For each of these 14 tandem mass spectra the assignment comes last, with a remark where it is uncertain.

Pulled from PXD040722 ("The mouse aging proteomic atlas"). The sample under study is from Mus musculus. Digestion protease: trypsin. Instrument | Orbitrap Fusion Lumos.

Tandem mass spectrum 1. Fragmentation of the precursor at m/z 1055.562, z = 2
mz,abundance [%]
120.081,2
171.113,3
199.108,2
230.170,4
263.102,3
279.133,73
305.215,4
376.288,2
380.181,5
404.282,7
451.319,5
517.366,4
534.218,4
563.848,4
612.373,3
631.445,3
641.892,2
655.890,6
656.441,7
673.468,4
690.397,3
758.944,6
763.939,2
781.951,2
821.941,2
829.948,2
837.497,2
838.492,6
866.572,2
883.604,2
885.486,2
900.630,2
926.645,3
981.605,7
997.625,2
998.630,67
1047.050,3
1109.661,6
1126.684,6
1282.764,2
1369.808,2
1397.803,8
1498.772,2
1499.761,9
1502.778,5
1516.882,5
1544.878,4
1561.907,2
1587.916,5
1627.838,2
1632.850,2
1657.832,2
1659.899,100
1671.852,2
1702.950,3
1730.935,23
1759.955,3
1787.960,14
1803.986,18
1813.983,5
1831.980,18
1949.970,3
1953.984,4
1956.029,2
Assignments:
mz,ion
279.133,y2
380.181,y3
404.282,b1
517.366,b2
673.468,b3
883.604,b5
998.630,b6
1126.684,b7
612.373,b8^2
655.890,b9^2
1397.803,b10
1544.878,b11
1659.899,b12
1730.935,b13
1831.980,b14
656.441,b3-NH3
866.572,b5-NH3
981.605,b6-NH3
1109.661,b7-NH3
690.397,b10-H2O^2
763.939,b11-H2O^2
821.941,b12-NH3^2
1813.983,b14-H2O
376.288,a1
1369.808,a10
1516.882,a11
1702.950,a13
1803.986,a14
1047.050,parent-NH3^2
171.113,internal-TP-CO
199.108,internal-TP
263.102,internal-FD
534.218,internal-PSSFD
120.081,imm F
305.215,cleaved tag
Rank 1: [TMTpro]-VIRPLDQPSSFDATPY, 0.99
Chemical formula: C90[13C]7H149N21[15N]2O29; Share of listed intensity explained: 80%; Backbone bonds with an ion: 13 of 15; Species: Mus musculus; Residues whose order the peaks leave open: P4-L5, P15-Y16

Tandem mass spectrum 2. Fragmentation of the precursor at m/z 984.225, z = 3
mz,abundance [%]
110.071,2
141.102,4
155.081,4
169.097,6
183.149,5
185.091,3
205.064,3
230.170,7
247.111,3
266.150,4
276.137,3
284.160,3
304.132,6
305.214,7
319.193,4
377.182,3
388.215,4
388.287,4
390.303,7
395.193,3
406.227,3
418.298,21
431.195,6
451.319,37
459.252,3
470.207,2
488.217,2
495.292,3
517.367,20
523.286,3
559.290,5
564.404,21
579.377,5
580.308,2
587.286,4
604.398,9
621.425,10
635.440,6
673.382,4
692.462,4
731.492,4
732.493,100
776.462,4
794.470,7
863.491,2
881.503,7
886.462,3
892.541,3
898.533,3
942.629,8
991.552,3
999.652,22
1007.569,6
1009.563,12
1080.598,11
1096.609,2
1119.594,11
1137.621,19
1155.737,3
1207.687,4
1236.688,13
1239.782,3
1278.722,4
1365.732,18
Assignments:
mz,ion
451.319,y1
564.404,y2
635.440,y3
732.493,y4
942.629,y6
999.652,y7
1155.737,y9
418.298,b1
517.367,b2
604.398,b3
794.470,b4
881.503,b5
1009.563,b6
1080.598,b7
1137.621,b8
1236.688,b9
1365.732,b10
776.462,b4-H2O
863.491,b5-H2O
991.552,b6-H2O
390.303,a1
141.102,internal-PA-CO
155.081,internal-GP
169.097,internal-PA
185.091,internal-PS
205.064,internal-M[Oxidation]G
247.111,internal-VM[Oxidation]
266.150,internal-PSV-H2O
284.160,internal-PSV
304.132,internal-VM[Oxidation]G
377.182,internal-VSW[Trp->Kynurenin]
431.195,internal-PSVM[Oxidation]
488.217,internal-PSVM[Oxidation]G
587.286,internal-PSVM[Oxidation]GV
305.214,cleaved tag
Rank 1: [TMTpro]-IVSW[Trp->Kynurenin]SQAGVEPSVM[Oxidation]GVGPIPAIK[TMTpro], 0.75 / [TMTpro]-IVSW[Trp->Kynurenin]SQAGVEP[Oxidation]SVMGVGPIPAIK[TMTpro], 0.10
Same sequence; the site is what is uncertain.

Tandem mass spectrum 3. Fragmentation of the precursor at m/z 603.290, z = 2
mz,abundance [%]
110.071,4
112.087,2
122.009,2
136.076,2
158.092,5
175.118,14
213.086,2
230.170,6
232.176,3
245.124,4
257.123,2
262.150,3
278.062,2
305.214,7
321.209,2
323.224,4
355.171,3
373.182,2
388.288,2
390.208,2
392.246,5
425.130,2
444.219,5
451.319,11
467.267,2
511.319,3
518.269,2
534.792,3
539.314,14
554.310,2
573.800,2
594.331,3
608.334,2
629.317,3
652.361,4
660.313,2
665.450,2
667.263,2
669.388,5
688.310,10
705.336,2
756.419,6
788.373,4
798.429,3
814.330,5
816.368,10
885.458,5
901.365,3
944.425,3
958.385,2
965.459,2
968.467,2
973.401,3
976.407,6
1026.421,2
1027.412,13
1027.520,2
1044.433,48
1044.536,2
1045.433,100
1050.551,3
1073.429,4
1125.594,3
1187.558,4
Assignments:
mz,ion
175.118,y1
262.150,y2
390.208,y3
518.269,y4
667.263,y5
814.330,y6
392.246,b1
539.314,b2
688.310,b3
816.368,b4
944.425,b5
158.092,y1-NH3
245.124,y2-NH3
373.182,y3-NH3
511.319,a2
660.313,a3
788.373,a4
425.130,internal-FC[+45.9877]Q
112.087,imm R-NH3
305.214,cleaved tag
Rank 1: [+304.2071]-SFC[+45.9877]QQSR, 0.90
Species: Mus musculus

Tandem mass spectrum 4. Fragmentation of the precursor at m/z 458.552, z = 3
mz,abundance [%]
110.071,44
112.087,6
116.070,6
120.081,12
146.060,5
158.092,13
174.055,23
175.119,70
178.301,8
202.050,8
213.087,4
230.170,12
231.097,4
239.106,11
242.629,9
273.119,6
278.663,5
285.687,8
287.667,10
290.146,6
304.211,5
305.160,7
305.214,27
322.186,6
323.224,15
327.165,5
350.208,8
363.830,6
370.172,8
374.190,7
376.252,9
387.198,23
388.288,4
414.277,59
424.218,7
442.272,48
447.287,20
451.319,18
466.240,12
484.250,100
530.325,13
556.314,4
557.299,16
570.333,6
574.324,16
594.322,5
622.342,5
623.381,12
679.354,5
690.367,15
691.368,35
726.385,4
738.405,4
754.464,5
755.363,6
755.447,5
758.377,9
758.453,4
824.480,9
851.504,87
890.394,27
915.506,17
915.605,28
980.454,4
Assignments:
mz,ion
175.119,y1
290.146,y2
387.198,y3
484.250,y4
242.629,y4^2
442.272,b1
557.299,b2
890.394,b4
158.092,y1-NH3
273.119,y2-NH3
370.172,y3-NH3
466.240,y4-H2O
414.277,a1
213.087,internal-DP
110.071,imm H
112.087,imm R-NH3
305.214,cleaved tag
Rank 1: [TMTpro]-HDW[Dioxidation]DPPDR, 0.85
Chemical formula: C53[13C]7H85N15[15N]2O20; Share of listed intensity explained: 48%; Backbone bonds with an ion: 6 of 7; Species: Mus musculus; Residues whose order the peaks leave open: W3-D4

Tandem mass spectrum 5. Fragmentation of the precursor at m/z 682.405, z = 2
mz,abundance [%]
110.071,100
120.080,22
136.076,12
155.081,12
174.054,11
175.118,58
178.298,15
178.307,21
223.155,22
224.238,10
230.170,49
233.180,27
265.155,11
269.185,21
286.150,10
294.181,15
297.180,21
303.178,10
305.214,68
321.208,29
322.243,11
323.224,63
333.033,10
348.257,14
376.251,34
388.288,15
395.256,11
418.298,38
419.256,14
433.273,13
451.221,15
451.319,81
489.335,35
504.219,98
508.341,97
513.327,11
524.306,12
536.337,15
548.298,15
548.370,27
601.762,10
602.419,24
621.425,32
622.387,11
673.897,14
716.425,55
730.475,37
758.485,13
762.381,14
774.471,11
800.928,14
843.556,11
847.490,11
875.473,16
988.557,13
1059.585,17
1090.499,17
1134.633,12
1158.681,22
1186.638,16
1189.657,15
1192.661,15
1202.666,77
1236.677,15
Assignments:
mz,ion
175.118,y1
303.178,y2
762.381,y5
875.473,y6
988.557,y7
376.251,b1
489.335,b2
602.419,b3
730.475,b4
843.556,b5
286.150,y2-NH3
504.219,y3-NH3
348.257,a1
673.897,parent-NH3^2
305.214,cleaved tag
Rank 1: [TMTpro]-ALLQLW[Dioxidation]QR, 0.90
Chemical formula: C56[13C]7H103N15[15N]2O16; Share of listed intensity explained: 27%; Backbone bonds with an ion: 7 of 7; Species: Mus musculus; Residues whose order the peaks leave open: none

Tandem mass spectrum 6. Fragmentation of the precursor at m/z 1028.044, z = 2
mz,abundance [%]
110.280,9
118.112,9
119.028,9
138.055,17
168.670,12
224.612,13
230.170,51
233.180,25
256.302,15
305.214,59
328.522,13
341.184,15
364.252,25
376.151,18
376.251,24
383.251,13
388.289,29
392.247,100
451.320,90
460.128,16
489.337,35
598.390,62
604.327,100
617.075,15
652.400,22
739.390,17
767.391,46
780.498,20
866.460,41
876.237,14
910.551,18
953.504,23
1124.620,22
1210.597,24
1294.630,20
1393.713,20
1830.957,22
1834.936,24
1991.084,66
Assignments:
mz,ion
451.320,y1
598.390,y2
392.247,b1
604.327,b3
767.391,b4
866.460,b5
1210.597,b8
780.498,y4-CH4SO
364.252,a1
376.151,internal-PDY
305.214,cleaved tag
Rank 1: [TMTpro]-SPDYVSQEM[Oxidation]VFK[TMTpro] selected as M+1, 0.99
Chemical formula: C80[13C]14H146N16[15N]4O28S; Share of listed intensity explained: 50%; Backbone bonds with an ion: 7 of 11; Species: Mus musculus; Residues whose order the peaks leave open: P2-D3, S6-E8, M9-V10

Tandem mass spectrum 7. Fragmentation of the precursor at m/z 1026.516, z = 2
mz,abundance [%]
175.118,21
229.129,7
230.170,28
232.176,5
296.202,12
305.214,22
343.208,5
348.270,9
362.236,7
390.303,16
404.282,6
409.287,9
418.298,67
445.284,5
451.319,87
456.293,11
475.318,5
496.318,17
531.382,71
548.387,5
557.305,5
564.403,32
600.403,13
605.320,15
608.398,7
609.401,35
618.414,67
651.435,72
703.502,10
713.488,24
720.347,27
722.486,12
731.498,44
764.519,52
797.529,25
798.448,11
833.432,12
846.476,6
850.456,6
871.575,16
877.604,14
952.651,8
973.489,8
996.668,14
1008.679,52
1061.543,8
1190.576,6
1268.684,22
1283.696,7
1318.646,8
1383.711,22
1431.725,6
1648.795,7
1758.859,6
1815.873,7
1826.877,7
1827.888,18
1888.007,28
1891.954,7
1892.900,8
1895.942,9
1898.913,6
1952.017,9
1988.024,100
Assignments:
mz,ion
175.118,y1
362.236,b1
605.320,b3
720.347,b4
833.432,b5
1061.543,b6
1190.576,b7
1318.646,b8
1431.725,b9
557.305,y5-CH4SO
798.448,y7-CH4SO
1268.684,y10-CH4SO
1383.711,y11-CH4SO
305.214,cleaved tag
Rank 1: [TMTpro]-GQDDLK[Succinyl]EQLAM[Oxidation]VER, 0.40

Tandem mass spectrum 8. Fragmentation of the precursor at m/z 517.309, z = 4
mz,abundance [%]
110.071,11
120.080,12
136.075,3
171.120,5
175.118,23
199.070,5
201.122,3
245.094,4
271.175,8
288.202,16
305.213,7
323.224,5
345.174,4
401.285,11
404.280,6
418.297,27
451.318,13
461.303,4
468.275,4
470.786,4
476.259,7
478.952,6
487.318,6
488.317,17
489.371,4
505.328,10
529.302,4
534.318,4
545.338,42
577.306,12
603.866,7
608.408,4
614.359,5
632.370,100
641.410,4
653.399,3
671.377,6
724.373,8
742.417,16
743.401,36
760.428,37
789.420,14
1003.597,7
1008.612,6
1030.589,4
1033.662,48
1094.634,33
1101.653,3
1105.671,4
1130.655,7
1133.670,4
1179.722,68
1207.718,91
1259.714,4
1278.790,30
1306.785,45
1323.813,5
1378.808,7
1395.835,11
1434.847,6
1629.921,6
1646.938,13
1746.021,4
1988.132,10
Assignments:
mz,ion
175.118,y1
288.202,y2
401.285,y3
488.317,y4
545.338,y5
632.370,y6
760.428,y7
1395.835,y13
404.280,b1
461.303,b2
671.377,b4
470.786,b6^2
1094.634,b8
1207.718,b9
1306.785,b10
1434.847,b11
478.952,b11^3
271.175,y2-NH3
614.359,y6-H2O
742.417,y7-H2O
743.401,y7-NH3
1378.808,y13-NH3
1179.722,a9
1278.790,a10
201.122,internal-SI
345.174,internal-SGSI
110.071,imm H
305.213,cleaved tag
Rank 1: [TMTpro]-VGGH[Oxidation]LRPGIVQSGSIIR, 0.40

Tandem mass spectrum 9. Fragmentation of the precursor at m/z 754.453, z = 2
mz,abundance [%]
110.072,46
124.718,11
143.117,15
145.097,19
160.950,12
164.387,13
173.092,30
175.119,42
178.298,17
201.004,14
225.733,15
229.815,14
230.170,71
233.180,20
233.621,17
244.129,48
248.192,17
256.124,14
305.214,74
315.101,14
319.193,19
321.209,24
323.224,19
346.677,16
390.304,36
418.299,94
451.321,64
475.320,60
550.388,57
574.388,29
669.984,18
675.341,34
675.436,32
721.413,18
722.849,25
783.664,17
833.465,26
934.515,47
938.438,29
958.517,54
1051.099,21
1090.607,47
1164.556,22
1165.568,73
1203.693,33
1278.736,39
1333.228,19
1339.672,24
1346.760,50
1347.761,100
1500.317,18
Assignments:
mz,ion
451.321,y1
550.388,y2
833.465,y5
934.515,y6
1090.607,y8
418.299,b1
475.320,b2
574.388,b3
675.436,b4
958.517,b7
390.304,a1
305.214,cleaved tag
Rank 1: [TMTpro]-LGVTAD[Dehydrated]DVK[TMTpro], 0.45 / [TMTpro]-LGVTADD[Dehydrated]VK[TMTpro], 0.45
Same sequence; the site is what is uncertain.
Species: Mus musculus

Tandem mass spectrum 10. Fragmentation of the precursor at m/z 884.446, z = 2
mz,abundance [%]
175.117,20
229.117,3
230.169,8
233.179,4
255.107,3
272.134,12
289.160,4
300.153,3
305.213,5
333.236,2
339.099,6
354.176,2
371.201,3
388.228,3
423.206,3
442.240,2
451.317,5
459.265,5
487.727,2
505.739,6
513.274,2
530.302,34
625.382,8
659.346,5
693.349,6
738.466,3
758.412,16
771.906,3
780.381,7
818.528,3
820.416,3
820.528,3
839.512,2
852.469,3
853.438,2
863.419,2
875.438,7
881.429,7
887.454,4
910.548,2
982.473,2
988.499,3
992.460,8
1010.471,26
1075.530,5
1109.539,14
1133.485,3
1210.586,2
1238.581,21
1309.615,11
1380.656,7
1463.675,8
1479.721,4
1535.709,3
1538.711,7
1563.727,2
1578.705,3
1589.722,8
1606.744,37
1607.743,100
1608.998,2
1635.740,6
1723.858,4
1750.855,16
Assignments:
mz,ion
175.117,y1
289.160,y2
388.228,y3
459.265,y4
530.302,y5
659.346,y6
758.412,y7
887.454,y8
988.499,y9
1075.530,y10
693.349,b3
780.381,b4
881.429,b5
1010.471,b6
1109.539,b7
1238.581,b8
1309.615,b9
1380.656,b10
1479.721,b11
272.134,y2-NH3
371.201,y3-NH3
442.240,y4-NH3
513.274,y5-NH3
863.419,b5-H2O
992.460,b6-H2O
853.438,a5
982.473,a6
1210.586,a8
875.438,parent-H2O^2
229.117,internal-EV
300.153,internal-VEA
305.213,cleaved tag
Rank 1: [TMTpro]-QN[Ammonia-loss]YSTEVEAAVNR, 0.45 / [TMTpro]-Q[Ammonia-loss]NYSTEVEAAVNR, 0.25
Same sequence; the site is what is uncertain.

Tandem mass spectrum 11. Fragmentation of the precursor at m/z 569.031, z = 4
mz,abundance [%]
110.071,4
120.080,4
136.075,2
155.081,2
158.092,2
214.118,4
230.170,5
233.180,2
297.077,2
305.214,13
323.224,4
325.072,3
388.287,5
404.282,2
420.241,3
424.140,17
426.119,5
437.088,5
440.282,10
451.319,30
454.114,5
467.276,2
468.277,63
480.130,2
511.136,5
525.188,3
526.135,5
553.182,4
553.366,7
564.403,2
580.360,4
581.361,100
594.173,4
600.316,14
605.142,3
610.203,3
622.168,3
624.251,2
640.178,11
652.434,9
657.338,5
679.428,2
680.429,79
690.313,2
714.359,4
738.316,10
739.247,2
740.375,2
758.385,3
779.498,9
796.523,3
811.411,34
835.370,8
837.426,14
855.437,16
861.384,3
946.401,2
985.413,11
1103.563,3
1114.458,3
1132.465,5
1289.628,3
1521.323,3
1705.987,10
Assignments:
mz,ion
451.319,y1
600.316,y2
758.385,y4
855.437,y5
468.277,b1
581.361,b2
680.429,b3
779.498,b4
1103.563,b7
1289.628,b9
740.375,y4-H2O
837.426,y5-H2O
440.282,a1
553.366,a2
652.434,a3
155.081,internal-PG
214.118,internal-VN
325.072,internal-NAD[+23.9581]
424.140,internal-VNAD[+23.9581]
454.114,internal-NAD[+23.9581]E
136.075,imm Y
305.214,cleaved tag
Rank 1: [TMTpro]-YLVVNADEGEPGTC[Methylthio]K[TMTpro] with an aluminium ion in place of three protons (+23.958 Da) (unlocalised), 0.40

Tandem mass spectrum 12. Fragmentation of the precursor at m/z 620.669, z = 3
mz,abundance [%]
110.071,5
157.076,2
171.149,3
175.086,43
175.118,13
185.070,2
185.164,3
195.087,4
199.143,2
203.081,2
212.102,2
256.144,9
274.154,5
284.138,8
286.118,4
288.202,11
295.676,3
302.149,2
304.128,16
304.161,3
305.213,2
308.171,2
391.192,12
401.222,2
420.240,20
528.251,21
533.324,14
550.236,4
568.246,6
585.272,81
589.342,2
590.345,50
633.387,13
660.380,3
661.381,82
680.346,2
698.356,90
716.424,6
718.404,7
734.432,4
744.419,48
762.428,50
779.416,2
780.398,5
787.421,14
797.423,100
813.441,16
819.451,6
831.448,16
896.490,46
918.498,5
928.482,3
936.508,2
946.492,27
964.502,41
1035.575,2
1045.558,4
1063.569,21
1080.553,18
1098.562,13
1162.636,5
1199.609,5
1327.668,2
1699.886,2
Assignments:
mz,ion
175.118,y1
304.161,y2
391.192,y3
528.251,y4
585.272,y5
698.356,y6
797.423,y7
896.490,y8
1098.562,y9
1199.609,y10
1327.668,y12
420.240,b1
533.324,b2
590.345,b3
661.381,b4
762.428,b5
964.502,b6
1063.569,b7
1162.636,b8
568.246,y5-NH3
680.346,y6-H2O
779.416,y7-H2O
780.398,y7-NH3
1080.553,y9-H2O
744.419,b5-H2O
946.492,b6-H2O
1045.558,b7-H2O
633.387,a4
734.432,a5
936.508,a6
1035.575,a7
171.149,internal-VV-CO
195.087,internal-GH
199.143,internal-VV
274.154,internal-W[Oxidation]V-CO
286.118,internal-TW[Oxidation]-H2O
302.149,internal-W[Oxidation]V
304.128,internal-TW[Oxidation]
308.171,internal-LGH
110.071,imm H
305.213,cleaved tag
Rank 1: [TMTpro]-DLGATW[Oxidation]VVLGHSER, 0.90
Chemical formula: C76[13C]7H131N21[15N]2O25; Share of listed intensity explained: 83%; Backbone bonds with an ion: 13 of 13; Species: Mus musculus; Residues whose order the peaks leave open: none

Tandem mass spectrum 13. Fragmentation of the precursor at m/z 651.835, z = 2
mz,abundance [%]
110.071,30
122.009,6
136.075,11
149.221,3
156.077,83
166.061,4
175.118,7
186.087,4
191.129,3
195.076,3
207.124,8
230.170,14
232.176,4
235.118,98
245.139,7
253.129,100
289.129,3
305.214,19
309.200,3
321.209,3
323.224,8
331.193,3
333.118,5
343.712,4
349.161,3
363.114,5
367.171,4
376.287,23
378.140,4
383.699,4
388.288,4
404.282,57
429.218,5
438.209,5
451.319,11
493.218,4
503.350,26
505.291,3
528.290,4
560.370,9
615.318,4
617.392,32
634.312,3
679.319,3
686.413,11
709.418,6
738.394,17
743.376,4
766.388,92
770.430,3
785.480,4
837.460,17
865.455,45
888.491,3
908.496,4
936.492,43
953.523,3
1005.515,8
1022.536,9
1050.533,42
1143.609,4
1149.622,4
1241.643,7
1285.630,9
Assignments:
mz,ion
156.077,y1
253.129,y2
367.171,y3
438.209,y4
404.282,b1
503.350,b2
560.370,b3
617.392,b4
766.388,b5
865.455,b6
936.492,b7
1050.533,b8
235.118,y2-H2O
349.161,y3-H2O
376.287,a1
738.394,a5
837.460,a6
908.496,a7
1022.536,a8
186.087,internal-AN
363.114,internal-VGGC[+45.9877]
110.071,imm H
305.214,cleaved tag
Rank 1: [+304.2071]-VVGGC[+45.9877]VANPH, 0.90
Species: Mus musculus

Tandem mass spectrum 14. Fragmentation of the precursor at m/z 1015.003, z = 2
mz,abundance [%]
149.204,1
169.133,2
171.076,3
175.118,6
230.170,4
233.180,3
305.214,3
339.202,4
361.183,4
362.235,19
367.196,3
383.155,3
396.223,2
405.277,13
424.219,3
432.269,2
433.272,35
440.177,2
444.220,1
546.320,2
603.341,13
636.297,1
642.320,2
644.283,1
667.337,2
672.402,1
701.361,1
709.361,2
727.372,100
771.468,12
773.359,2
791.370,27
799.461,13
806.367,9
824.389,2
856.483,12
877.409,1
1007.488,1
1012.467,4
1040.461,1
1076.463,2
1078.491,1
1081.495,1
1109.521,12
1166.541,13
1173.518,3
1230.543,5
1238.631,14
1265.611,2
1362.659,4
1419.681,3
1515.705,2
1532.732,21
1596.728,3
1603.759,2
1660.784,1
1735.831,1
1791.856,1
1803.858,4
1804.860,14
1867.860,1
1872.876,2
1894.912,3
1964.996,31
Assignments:
mz,ion
175.118,y1
361.183,y3
791.370,y7
1076.463,y10
1173.518,y11
1230.543,y12
1596.728,y16
362.235,b1
433.272,b2
546.320,b3
603.341,b4
799.461,b6
856.483,b7
1238.631,b11
444.220,y4-CH4SO
727.372,y7-CH4SO
773.359,y7-H2O
1012.467,y10-CH4SO
1109.521,y11-CH4SO
1166.541,y12-CH4SO
1265.611,y13-CH4SO
1362.659,y14-CH4SO
1419.681,y15-CH4SO
1532.732,y16-CH4SO
1603.759,y17-CH4SO
405.277,a2
771.468,a6
367.196,internal-P[Oxidation]GPV
383.155,internal-PP[Oxidation]GD
424.219,internal-P[Oxidation]GPVG
305.214,cleaved tag
Rank 1: [TMTpro]-GAP[Oxidation]GPVGPP[Oxidation]GDP[Oxidation]GLM[Oxidation]GER, 0.75